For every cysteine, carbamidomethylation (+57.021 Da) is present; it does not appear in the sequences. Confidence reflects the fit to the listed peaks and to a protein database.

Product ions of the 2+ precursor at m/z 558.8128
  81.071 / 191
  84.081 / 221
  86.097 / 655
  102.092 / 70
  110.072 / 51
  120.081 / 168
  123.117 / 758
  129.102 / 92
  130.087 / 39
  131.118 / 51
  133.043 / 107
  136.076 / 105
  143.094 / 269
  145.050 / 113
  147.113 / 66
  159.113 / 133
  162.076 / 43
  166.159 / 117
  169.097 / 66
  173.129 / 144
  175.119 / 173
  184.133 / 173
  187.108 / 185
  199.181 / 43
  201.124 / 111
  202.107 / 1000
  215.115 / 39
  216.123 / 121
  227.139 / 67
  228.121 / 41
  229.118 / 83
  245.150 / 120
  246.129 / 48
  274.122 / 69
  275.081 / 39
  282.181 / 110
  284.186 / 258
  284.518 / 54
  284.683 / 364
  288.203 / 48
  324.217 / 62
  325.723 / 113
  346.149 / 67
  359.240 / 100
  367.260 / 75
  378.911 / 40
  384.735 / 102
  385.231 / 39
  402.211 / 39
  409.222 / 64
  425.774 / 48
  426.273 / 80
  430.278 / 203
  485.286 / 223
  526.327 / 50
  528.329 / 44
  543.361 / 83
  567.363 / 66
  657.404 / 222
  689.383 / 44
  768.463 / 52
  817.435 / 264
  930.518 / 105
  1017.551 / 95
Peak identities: 175.12 y1 +R, 288.20 y2 +L, 359.24 y3 +A, 430.28 y4 +A, 543.36 y5 +L, 657.40 y6 +N, 817.44 y7 +C, 409.22 y7++, 930.52 y8 +L, 1017.55 y9 +S, 187.11 b2 +VS, 169.10 b2-H2O, 282.18 b3-H2O, 159.11 a2, 86.10 L/I immonium, 133.04 C(cam) immonium
Ranking:
1. VSLCNLAALR (confident)
Modifications: only the fixed ones
Calculated mass: 1115.6121 Da
Precursor error: -1.0 ppm
Backbone bonds with an ion: 9 of 9
Residues the ladder does not order: none

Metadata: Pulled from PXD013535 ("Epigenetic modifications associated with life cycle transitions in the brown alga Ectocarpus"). Sampled organism(s): Ectocarpus siliculosus. Conditions of this sample: strain: Ec32; material: histones from isolated nuclei; extract: acid-extracted histones, SDS-PAGE gel band, protease digest. Digestion of the proteins employed trypsin. Fragment spectra were generated by HCD and measured on Q Exactive HF-X.